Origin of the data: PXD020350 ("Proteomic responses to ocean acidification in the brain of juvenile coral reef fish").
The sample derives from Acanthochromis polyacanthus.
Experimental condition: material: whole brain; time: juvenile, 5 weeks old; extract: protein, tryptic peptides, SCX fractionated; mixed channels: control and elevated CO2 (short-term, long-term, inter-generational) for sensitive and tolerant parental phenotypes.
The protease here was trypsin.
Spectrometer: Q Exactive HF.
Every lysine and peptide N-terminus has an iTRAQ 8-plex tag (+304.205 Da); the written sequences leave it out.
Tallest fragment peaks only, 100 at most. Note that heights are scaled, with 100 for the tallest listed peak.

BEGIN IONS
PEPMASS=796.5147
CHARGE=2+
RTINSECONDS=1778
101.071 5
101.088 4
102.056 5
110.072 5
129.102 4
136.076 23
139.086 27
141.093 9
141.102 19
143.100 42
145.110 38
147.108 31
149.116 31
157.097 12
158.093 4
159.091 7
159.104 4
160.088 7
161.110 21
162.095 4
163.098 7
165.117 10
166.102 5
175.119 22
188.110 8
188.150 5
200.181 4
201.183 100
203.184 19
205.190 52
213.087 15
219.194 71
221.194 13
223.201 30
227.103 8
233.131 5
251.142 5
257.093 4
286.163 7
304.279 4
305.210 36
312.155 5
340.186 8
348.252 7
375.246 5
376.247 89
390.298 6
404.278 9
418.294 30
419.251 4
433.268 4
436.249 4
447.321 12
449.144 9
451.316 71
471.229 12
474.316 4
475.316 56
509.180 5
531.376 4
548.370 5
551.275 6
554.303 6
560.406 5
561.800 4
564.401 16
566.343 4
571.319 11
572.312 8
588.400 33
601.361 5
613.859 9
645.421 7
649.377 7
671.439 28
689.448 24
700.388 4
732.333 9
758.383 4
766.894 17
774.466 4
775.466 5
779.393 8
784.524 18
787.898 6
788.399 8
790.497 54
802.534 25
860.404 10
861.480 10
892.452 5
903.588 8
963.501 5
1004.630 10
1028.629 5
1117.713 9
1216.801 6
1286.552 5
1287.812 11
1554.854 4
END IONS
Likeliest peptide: AVLTLPEIK
Confidence: secure, 99%
PTMs: only the fixed ones
Calculated monoisotopic mass: 1591.0170 Da
Explained intensity: 35%
Backbone bonds with an ion: 7 of 8
Source protein: Nucleophosmin 1a (A0A3Q1EEZ0)
Location: 241-249
Species: Acanthochromis polyacanthus
Assignments:
mz,ion
451.32,y1
564.40,y2
790.50,y4
903.59,y5
1004.63,y6
1117.71,y7
376.25,b1
475.32,b2
588.40,b3
689.45,b4
802.53,b5
1028.63,b7
671.44,b4-H2O
784.52,b5-H2O
348.25,a1
447.32,a2
560.41,a3
340.19,internal LPE
102.06,imm E
305.21,intact tag